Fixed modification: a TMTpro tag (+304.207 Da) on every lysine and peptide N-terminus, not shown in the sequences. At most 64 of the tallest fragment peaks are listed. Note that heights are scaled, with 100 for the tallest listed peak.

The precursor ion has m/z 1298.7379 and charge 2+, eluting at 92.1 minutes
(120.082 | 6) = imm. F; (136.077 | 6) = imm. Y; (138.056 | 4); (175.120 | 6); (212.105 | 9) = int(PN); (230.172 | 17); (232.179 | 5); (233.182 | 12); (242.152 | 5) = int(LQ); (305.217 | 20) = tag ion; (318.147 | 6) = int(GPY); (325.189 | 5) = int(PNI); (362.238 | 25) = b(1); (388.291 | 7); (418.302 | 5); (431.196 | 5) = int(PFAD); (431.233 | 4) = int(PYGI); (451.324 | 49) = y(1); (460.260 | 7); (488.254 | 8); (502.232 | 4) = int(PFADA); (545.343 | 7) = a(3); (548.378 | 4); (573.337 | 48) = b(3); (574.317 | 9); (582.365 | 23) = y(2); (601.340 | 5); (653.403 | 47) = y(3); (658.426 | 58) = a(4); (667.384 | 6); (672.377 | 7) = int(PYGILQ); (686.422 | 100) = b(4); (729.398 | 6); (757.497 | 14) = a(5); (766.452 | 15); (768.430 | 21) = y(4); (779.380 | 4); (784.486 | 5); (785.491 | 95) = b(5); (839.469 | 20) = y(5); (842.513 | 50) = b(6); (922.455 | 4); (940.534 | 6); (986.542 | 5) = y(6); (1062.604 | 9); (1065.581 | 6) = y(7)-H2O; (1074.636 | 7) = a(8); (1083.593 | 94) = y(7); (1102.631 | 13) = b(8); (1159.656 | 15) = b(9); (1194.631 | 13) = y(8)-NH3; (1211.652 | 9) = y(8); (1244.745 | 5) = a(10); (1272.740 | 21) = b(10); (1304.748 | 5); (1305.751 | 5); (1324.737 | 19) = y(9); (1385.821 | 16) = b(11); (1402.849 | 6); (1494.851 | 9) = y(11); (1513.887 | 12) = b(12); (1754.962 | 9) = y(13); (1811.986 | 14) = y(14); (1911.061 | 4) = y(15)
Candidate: GPNIVGPYGILQPFADAMK (99%)
Mods: only the fixed ones
Backbone bonds with an ion: 16 of 18
Residues the ladder does not order: P2-N3, P7-Y8

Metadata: The sample was taken from Mus musculus. Sample details: run type: fraction series; material: cerebellum; fraction: 42. The protease here was trypsin. Spectra from Orbitrap Exploris 480, fragmentation method HCD.